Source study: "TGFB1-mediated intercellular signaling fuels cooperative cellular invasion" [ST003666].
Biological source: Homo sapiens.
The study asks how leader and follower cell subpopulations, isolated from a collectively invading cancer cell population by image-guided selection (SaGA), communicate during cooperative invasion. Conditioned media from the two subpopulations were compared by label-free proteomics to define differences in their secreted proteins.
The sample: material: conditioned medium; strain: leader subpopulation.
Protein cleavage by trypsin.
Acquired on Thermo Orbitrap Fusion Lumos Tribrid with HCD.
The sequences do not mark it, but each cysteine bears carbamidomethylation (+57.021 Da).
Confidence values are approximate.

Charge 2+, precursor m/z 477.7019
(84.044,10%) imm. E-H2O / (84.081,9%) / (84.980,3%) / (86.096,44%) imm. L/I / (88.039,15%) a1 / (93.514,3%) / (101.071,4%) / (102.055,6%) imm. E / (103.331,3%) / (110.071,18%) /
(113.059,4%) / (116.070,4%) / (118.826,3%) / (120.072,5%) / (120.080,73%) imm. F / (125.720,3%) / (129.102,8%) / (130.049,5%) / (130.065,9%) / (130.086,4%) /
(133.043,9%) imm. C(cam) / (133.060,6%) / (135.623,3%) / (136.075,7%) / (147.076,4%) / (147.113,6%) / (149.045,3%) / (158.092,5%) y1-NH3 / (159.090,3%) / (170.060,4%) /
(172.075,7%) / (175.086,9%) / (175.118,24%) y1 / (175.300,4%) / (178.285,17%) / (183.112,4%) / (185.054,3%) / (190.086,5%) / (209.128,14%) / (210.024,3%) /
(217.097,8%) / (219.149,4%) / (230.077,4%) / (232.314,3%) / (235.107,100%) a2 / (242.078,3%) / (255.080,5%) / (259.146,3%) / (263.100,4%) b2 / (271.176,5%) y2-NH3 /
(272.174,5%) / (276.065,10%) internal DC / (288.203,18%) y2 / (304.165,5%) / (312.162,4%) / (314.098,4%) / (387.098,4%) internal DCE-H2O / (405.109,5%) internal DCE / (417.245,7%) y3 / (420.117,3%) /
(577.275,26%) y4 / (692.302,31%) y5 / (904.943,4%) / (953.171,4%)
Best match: DFDCELR
Estimated confidence: 98%
Molecular formula: C39H59N11O15S
Monoisotopic mass: 953.3913 Da
Precursor mass error: -2.1 ppm
Share of listed intensity explained: 62%